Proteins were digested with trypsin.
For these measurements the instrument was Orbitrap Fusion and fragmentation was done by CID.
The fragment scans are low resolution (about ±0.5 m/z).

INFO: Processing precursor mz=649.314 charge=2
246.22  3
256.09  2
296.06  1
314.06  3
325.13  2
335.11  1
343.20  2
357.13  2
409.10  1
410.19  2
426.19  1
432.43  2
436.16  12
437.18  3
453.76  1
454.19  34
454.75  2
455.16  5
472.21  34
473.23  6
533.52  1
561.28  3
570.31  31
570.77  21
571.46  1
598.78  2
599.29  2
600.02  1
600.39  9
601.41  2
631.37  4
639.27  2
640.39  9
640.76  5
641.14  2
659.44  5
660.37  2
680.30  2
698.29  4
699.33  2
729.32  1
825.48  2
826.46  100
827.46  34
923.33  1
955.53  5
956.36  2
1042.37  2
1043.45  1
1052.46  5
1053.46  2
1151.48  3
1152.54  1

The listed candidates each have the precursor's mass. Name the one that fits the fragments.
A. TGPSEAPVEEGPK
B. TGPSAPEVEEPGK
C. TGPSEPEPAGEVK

C, namely TGPSEPEPAGEVK. Tally of matched b and y ions: 10 for A, 8 for B and 16 for C.

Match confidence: high, 99%
Ion assignments:
mz,ion
246.22,y2
325.13,b4-H2O
343.20,b4
454.19,b5-H2O
472.21,b5
473.23,b5 M+1
561.28,y11-H2O++
570.31,y11++
598.78,y12++
600.39,y6
601.41,y6 M+1
640.39,p-H2O++
680.30,b7-H2O
698.29,b7
699.33,b7 M+1
826.46,y8
827.46,y8 M+1
955.53,y9
956.36,y9 M+1
1052.46,b11
1053.46,b11 M+1
1151.48,b12
1152.54,b12 M+1